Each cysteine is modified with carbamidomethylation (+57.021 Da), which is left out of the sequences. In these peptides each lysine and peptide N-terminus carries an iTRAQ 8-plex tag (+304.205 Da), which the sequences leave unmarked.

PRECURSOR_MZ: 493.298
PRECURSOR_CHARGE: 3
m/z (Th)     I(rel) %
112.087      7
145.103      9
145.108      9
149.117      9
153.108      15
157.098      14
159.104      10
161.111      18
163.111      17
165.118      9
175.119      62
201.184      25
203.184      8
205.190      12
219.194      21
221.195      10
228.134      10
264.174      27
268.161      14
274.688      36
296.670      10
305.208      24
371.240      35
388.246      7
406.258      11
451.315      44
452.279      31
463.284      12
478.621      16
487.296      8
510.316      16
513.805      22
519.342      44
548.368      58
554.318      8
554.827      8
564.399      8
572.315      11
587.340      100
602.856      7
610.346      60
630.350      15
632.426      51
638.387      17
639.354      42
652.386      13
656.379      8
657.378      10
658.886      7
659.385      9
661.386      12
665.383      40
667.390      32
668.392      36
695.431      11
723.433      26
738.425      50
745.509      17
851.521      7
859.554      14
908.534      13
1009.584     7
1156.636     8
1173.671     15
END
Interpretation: FTGIVERPVR
Estimated probability: 99%
Modified residues: only the fixed ones
Molecular formula: C60[13C]7H112N19[15N]O17
Theoretical neutral mass: 1476.8720 Da
Explained intensity: 35%
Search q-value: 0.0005
Source protein: CSD domain-containing protein (PHATRDRAFT_46078, B7FZZ4)
Position in protein: 199-208
Species: Phaeodactylum tricornutum
Measured neutral mass: 1476.872 Da
Order not shown by the fragments: none
Marked peaks: 112.087 -> R-17 immonium; 175.119 -> y_1; 264.174 -> y_4^2; 371.240 -> y_3; 452.279 -> b_1; 463.284 -> y_8^2; 487.296 -> parent-18^3; 510.316 -> y_4-17; 513.805 -> y_9^2; 554.318 -> b_7^2; 602.856 -> b_8^2; 610.346 -> b_3; 639.354 -> y_5-17; 652.386 -> b_9^2; 656.379 -> y_5; 723.433 -> b_4; 738.425 -> y_6-17; 851.521 -> y_7-17; 908.534 -> y_8-17; 1009.584 -> y_9-17

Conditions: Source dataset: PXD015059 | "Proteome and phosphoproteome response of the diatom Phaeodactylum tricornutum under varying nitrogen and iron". Sample: Phaeodactylum tricornutum. The sample: material: cells. Proteins were proteolysed with trypsin. The measurements were made on LTQ Orbitrap Velos.